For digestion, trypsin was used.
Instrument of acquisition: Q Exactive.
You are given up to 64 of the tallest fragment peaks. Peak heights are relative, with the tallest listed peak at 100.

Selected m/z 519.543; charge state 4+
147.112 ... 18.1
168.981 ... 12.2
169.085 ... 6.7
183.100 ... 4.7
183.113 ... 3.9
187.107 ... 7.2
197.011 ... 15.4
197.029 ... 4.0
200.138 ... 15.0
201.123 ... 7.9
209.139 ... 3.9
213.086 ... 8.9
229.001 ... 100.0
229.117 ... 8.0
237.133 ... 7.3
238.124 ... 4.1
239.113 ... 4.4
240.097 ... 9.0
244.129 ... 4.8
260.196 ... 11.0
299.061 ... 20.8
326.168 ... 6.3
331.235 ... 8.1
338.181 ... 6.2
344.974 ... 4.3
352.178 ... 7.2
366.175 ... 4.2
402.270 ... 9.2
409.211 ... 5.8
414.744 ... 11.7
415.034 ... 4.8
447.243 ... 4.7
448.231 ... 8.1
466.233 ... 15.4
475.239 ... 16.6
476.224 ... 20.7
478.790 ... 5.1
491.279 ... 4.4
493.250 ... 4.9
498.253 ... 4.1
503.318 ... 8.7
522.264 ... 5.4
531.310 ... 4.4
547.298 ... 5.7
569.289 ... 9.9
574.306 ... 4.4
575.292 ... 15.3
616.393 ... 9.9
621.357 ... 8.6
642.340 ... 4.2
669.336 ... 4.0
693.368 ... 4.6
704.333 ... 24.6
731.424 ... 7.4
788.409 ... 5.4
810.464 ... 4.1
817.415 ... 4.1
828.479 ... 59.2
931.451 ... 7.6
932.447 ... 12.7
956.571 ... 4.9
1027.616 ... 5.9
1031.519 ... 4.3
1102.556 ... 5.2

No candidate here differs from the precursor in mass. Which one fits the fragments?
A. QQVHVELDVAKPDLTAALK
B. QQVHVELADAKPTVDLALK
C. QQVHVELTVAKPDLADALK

Option A. The number of matched b and y ions is 14 for A, 5 for B and 5 for C.

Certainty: near certain, 99%
Peak assignments: {"147.112": "y1", "260.196": "y2", "331.235": "y3", "402.270": "y4", "503.318": "y5", "731.424": "y7", "828.479": "y8", "414.744": "y8++", "956.571": "y9", "478.790": "y9++", "1027.616": "y10", "621.357": "y12++", "493.250": "b4", "475.239": "b8++", "810.464": "y8-H2O", "239.113": "b2-H2O", "240.097": "b2-NH3", "338.181": "b3-H2O", "476.224": "b4-NH3", "238.124": "b4-H2O++", "574.306": "b5-H2O", "575.292": "b5-NH3", "704.333": "b6-NH3", "352.178": "b6-H2O++", "817.415": "b7-NH3", "409.211": "b7-NH3++", "932.447": "b8-NH3", "466.233": "b8-H2O++", "1031.519": "b9-NH3", "1102.556": "b10-NH3", "200.138": "int AK", "201.123": "int VE-CO", "209.139": "int VH-CO", "213.086": "int PD", "229.117": "int VE", "237.133": "int VH", "244.129": "int TAA", "326.168": "int PDL", "366.175": "int HVE", "498.253": "int PDLTA", "569.289": "int PDLTAA"}